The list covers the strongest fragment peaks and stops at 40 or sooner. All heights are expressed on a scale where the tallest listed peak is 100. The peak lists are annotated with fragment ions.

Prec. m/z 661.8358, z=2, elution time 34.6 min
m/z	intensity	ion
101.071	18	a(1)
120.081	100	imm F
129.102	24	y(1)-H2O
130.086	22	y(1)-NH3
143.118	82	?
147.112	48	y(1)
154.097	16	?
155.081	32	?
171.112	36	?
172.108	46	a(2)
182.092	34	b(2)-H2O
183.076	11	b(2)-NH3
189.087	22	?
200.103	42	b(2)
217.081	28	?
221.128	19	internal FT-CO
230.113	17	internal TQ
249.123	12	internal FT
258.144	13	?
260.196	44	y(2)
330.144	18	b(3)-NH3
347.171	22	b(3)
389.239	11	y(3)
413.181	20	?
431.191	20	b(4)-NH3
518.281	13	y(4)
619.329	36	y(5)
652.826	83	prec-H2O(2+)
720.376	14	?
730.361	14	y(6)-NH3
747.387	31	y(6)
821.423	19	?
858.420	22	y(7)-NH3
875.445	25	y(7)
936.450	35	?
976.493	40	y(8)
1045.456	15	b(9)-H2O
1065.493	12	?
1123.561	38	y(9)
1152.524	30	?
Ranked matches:
- QAFTQQTEELK - high
Calculated mass: 1321.6514 Da
Explained intensity: 70%
Backbone bonds with an ion: 9 of 10

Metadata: The material is from Homo sapiens. Conditions of this sample: method: strong cation exchange fractionation; extract: strong cation exchange peptide fraction; fraction: SCX fraction 2. Digestion: trypsin. The fragmentation method was HCD.